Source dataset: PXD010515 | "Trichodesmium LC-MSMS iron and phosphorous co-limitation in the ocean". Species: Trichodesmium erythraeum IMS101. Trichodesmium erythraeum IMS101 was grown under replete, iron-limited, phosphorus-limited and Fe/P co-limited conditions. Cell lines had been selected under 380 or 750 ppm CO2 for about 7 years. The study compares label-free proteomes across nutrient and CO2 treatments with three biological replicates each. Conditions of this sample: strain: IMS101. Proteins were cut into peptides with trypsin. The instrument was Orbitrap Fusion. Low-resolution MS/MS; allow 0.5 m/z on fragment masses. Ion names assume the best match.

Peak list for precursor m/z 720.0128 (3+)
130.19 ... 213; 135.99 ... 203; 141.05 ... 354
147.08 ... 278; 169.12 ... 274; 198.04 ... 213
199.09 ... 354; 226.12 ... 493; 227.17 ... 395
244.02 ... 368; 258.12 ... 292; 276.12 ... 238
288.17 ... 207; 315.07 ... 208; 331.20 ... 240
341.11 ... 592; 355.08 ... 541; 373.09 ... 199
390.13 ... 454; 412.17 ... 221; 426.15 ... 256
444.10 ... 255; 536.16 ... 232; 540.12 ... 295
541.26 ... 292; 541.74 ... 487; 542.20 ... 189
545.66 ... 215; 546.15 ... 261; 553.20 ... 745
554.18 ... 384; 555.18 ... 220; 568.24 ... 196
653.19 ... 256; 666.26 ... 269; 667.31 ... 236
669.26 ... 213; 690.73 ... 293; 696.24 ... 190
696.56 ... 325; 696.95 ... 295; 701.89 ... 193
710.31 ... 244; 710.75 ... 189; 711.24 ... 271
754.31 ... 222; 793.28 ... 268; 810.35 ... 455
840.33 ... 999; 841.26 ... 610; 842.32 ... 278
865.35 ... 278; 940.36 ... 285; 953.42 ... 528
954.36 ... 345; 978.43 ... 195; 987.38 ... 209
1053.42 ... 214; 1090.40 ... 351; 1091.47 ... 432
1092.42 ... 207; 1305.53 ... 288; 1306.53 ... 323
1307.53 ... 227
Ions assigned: 147.08 = y1 | 276.12 = y2 | 390.13 = y3 | 553.20 = y4 | 666.26 = y5 | 840.33 = y6 | 953.42 = y7 | 1090.40 = y8 | 1305.53 = y10 | 653.19 = y10²⁺ | 710.31 = y11²⁺ | 810.35 = y13²⁺ | 696.56 = y17³⁺ | 169.12 = b2 | 412.17 = b4 | 540.12 = b5 | 940.36 = b9 | 258.12 = y2-H2O | 373.09 = y3-NH3 | 536.16 = y4-NH3 | 141.05 = a2 | 135.99 = imm. Y | 841.26 = y6+i | 954.36 = y7+i
Candidates, best first: {"APQDQAEISQHIC(+71.04)IYNEK": "75%"}
Observed mass: 2157.017 Da